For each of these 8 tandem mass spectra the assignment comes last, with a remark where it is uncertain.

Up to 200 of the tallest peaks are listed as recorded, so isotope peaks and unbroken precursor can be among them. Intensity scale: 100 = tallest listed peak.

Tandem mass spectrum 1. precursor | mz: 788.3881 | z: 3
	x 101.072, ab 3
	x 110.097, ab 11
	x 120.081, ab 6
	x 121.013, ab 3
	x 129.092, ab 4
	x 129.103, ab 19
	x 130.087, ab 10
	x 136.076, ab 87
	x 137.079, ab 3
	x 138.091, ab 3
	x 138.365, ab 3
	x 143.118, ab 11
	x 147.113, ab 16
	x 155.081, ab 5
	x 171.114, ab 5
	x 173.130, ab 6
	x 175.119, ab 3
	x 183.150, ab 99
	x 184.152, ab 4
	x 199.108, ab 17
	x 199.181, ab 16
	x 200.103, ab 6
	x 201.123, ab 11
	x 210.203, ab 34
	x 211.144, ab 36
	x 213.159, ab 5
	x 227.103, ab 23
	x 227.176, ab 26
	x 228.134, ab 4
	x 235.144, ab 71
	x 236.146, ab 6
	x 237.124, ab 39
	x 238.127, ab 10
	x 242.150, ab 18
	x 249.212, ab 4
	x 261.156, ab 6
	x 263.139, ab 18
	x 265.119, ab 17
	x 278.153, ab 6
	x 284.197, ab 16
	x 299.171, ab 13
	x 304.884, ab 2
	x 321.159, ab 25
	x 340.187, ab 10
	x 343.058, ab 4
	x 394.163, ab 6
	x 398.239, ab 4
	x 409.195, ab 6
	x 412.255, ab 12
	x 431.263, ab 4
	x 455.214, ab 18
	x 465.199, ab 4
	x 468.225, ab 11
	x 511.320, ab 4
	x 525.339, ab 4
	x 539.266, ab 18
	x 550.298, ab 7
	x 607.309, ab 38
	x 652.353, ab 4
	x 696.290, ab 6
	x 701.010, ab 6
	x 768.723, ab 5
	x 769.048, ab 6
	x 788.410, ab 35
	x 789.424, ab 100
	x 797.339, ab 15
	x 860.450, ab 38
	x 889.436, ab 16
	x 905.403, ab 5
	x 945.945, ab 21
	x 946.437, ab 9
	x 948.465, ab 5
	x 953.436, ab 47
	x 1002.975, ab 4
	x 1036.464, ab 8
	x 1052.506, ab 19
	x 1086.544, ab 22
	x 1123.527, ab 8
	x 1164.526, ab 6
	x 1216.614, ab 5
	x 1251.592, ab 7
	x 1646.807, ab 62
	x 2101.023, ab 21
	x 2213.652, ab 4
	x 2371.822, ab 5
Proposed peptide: YVPIEDPEAFREQHLAFC[+71.0371]K
Confidence: 90%
Measured neutral mass: 2362.142 Da
Fragment annotation:
| m/z | ion |
|---|---|
| 147.11 | y1 |
| 321.16 | y2 |
| 468.23 | y3 |
| 539.27 | y4 |
| 652.35 | y5 |
| 1646.81 | y13 |
| 945.95 | y15^2 |
| 2101.02 | y17 |
| 701.01 | y17^3 |
| 263.14 | b2 |
| 948.47 | b16^2 |
| 129.10 | y1-H2O |
| 130.09 | y1-NH3 |
| 235.14 | a2 |
| 340.19 | int. PIE |
| 455.21 | int. PIED |
| 101.07 | imm. Q |
| 120.08 | imm. F |
| 136.08 | imm. Y |
| 137.08 | imm. Y+i |
| 236.15 | a2+i |

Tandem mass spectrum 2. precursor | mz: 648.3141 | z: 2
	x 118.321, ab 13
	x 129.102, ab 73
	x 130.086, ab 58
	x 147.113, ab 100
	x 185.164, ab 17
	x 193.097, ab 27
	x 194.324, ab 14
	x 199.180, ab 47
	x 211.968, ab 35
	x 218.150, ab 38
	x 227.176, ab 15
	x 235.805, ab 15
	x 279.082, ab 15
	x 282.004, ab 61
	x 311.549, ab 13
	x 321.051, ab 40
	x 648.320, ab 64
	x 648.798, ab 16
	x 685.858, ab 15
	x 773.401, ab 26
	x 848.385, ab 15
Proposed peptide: no confident match
Measured neutral mass: 1294.614 Da

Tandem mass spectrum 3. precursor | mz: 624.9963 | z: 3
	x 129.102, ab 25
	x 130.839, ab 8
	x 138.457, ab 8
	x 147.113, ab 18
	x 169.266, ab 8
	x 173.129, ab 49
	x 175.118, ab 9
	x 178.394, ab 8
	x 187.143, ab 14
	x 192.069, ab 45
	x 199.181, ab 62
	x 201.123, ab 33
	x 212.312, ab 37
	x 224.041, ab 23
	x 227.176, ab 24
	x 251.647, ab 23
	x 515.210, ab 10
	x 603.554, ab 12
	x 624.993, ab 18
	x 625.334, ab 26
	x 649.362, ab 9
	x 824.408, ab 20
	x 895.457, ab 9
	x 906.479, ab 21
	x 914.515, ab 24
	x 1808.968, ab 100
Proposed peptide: unknown
Measured neutral mass: 1871.967 Da

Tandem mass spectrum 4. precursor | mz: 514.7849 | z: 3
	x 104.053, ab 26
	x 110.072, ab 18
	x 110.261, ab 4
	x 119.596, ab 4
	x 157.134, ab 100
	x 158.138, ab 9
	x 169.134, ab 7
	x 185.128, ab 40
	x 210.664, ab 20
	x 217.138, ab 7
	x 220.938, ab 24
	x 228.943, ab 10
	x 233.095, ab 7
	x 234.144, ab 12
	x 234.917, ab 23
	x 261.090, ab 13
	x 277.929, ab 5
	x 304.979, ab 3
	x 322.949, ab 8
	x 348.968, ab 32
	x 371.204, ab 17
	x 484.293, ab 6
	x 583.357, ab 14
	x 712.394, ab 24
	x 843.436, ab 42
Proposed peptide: unidentified
Measured neutral mass: 1541.333 Da

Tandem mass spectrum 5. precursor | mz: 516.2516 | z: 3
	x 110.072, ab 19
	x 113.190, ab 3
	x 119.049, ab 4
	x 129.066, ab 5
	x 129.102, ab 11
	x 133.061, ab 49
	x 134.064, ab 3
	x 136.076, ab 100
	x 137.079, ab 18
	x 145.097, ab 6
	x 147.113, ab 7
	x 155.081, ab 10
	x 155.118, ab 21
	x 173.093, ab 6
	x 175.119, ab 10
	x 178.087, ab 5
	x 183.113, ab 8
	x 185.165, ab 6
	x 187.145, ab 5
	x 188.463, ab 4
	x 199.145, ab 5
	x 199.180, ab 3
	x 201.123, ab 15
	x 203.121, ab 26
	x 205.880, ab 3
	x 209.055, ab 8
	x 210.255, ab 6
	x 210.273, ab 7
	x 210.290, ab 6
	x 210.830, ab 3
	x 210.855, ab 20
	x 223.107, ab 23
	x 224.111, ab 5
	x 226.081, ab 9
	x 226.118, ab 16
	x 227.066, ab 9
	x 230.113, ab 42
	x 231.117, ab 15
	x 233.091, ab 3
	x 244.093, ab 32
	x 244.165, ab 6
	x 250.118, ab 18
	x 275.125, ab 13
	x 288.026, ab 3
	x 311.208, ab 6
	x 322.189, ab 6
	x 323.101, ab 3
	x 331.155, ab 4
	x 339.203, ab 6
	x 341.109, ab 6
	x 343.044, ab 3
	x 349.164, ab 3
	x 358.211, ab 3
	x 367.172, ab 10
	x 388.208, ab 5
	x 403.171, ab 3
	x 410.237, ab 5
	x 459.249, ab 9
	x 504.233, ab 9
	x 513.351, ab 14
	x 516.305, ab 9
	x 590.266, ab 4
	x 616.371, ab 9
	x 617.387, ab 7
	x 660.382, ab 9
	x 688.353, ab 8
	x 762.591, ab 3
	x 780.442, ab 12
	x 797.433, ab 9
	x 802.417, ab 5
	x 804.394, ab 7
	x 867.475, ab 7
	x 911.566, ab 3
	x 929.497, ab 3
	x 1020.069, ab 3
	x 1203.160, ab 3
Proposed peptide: unidentified
Measured neutral mass: 1545.733 Da

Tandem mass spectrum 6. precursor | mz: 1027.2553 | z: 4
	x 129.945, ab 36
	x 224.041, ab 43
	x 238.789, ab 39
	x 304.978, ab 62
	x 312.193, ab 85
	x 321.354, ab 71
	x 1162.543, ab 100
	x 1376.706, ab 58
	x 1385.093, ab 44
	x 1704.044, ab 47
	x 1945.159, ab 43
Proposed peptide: HAPAAIGPYSQGIIVNNM[+15.9949]FYSSGQIPLTPSGEM[+15.9949]VNGDIK
Confidence: 60%
Close rivals: something else (40%)
Measured neutral mass: 4104.992 Da
Fragment annotation:
| m/z | ion |
|---|---|
| 1162.54 | y11 |
| 1376.71 | b14 |
| 312.19 | int. PLT |

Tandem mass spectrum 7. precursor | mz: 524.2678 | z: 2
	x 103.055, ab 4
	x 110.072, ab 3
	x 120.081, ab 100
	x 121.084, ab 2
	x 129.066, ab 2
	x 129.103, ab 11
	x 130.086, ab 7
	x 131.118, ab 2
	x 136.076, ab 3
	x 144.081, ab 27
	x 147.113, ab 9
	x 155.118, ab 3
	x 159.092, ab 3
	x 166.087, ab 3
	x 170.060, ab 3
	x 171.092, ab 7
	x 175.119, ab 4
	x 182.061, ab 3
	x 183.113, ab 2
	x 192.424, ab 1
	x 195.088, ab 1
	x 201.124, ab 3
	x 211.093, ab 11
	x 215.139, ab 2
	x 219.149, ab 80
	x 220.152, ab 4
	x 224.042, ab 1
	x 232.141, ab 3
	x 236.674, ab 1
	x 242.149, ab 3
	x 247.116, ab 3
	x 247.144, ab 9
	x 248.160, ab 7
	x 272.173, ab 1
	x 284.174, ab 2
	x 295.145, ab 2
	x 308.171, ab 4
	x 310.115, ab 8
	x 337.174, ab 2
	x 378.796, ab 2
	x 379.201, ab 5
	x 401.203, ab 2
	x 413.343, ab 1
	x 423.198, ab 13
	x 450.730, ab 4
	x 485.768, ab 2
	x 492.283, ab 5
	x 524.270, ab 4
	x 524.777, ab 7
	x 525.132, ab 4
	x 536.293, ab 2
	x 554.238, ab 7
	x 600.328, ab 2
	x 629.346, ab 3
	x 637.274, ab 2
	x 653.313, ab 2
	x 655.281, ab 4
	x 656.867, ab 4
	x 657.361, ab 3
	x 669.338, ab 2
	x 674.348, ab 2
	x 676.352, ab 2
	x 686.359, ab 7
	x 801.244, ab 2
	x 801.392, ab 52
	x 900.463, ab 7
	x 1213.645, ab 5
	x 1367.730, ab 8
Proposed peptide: no reliable match
Measured neutral mass: 1046.521 Da

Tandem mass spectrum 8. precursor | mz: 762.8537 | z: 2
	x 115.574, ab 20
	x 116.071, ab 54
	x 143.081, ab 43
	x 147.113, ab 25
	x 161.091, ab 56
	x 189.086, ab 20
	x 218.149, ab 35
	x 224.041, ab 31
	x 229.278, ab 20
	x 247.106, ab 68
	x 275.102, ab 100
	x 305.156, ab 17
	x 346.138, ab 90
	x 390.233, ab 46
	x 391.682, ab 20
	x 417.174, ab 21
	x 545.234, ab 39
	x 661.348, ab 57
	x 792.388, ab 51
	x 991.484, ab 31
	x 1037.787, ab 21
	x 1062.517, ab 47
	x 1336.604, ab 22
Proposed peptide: unidentified
Measured neutral mass: 1523.693 Da

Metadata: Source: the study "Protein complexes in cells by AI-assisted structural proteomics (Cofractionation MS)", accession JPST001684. Origin (species): Bacillus subtilis subsp. subtilis str. 168. Enzymatic digestion was performed using trypsin. Mass spectrometer used: Q Exactive.